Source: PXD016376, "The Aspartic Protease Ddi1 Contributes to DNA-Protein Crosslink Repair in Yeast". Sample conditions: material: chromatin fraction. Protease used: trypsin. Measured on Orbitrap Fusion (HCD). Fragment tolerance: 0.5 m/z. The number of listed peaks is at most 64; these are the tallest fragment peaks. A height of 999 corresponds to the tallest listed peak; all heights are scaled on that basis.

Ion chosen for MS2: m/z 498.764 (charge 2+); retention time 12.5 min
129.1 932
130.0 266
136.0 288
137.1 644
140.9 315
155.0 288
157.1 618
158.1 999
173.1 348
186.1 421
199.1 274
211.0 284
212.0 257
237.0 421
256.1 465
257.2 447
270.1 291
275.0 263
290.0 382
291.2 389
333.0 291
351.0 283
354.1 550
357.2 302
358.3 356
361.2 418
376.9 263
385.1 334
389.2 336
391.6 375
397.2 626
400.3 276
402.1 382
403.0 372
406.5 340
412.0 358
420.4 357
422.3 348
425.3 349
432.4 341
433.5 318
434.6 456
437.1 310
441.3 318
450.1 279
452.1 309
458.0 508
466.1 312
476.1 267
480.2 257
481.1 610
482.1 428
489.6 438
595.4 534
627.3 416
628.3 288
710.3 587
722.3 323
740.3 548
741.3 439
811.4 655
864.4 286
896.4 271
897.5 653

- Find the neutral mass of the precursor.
  That works out to 995.513 Da: (m/z − 1.00728) × 2.

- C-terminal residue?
  Lysine, written K.

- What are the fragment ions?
  y1 = 155.0; y3 = 354.1; y5 = 595.4; y6 = 710.3; y7 = 811.4; b2 = 186.1; b4 = 402.1; y1-H2O = 137.1; y8-H2O = 864.4; b3-NH3 = 270.1; a2 = 158.1; prec-H2O++ = 489.6

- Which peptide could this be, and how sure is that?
  NATDLQQAK(+8)
Probability correct: 0.99

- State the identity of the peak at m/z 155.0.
  m/z 155.0 is labelled y1, which refers to the last residue (K), charge 1+.